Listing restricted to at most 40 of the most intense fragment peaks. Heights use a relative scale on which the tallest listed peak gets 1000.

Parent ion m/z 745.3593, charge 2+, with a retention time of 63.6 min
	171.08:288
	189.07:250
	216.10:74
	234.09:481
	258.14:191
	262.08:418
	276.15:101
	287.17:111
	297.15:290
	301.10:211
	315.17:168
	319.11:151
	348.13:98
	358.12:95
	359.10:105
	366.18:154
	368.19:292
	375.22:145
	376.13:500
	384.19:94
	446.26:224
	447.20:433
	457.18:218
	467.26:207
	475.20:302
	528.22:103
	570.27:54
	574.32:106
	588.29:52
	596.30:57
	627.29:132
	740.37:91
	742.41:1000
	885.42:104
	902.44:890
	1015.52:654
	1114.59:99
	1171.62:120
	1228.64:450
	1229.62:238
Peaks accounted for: y_2 = 276.15, y_3 = 375.22, y_4 = 446.26, y_5 = 574.32, y_7 = 742.41, y_8 = 902.44, y_9 = 1015.52, y_10 = 1114.59, y_11 = 1171.62, y_12 = 1228.64, b_2 = 262.08, b_3 = 319.11, b_4 = 376.13, b_5 = 475.20, b_6 = 588.29, y_2-18 = 258.14, y_8-17 = 885.42, b_3-18 = 301.10, b_4-18 = 358.12, b_5-18 = 457.18, b_6-18 = 570.27, a_2 = 234.09, a_4 = 348.13, a_5 = 447.20, int(TGG) = 216.10, int(PAQ) = 297.15, int(TGGV) = 315.17, int(PAQA) = 368.19, int(PAQAV) = 467.26, int(PAQAVE) = 596.30
Possible sequences:
- C(+57.02)TGGVIC(+57.02)PAQAVEK: 99%
Formula: C61H104N18O21S2
Matched intensity: 84%
Bonds covered: 10 of 13
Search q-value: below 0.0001
Measured neutral mass: 1488.704 Da
Residues the ladder does not order: C1-T2, P8-A9, E13-K14

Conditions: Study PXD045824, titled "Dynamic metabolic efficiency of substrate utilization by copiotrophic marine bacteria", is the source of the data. Organisms in this study: Alteromonas macleodii and Ruegeria pomeroyi DSS-3. Sample conditions: strain: DSS-3; material: cells; medium: acetate. Cleavage enzyme: trypsin. The instrument was Orbitrap Fusion.